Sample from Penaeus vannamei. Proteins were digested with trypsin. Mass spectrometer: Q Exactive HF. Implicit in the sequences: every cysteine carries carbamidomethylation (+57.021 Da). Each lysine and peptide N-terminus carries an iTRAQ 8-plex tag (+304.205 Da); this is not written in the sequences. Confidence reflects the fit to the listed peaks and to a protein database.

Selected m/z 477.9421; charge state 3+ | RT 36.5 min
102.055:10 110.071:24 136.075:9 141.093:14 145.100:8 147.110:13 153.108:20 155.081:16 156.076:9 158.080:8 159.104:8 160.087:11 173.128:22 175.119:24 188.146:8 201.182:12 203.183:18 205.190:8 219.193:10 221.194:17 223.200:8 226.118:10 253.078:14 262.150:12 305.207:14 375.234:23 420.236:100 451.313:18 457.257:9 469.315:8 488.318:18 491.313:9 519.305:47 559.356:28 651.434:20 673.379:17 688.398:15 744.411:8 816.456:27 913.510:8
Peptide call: DVPGAEAIISR
Estimated probability: 0.99
Runners-up: none
Formula: C55[13C]7H106N17[15N]O20 | Theoretical neutral mass: 1430.8036 Da | Matched intensity: 56% | Bonds covered: 10 of 10 | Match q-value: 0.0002 | From protein: Putative spectrin beta chain, non-erythrocytic 2 isoform X1 (C7M84_022168, A0A423U7J3) | Position in protein: 3293-3303 | Observed mass: 1430.804 Da | Stretches of unproven order: none
Peak labels: y1+ +R (175.12), y2+ +S (262.15), y3+ +I (375.23), y4+ +I (488.32), y5+ +A (559.36), y6+ +E (688.40), y8+ +GA (816.46), y9+ +P (913.51), y9++ (457.26), b1+ +D (420.24), b2+ +V (519.31), b4+ +PG (673.38), b5+ +A (744.41), a2+ (491.31), int. PG (155.08), int. PGA (226.12), imm E (102.06)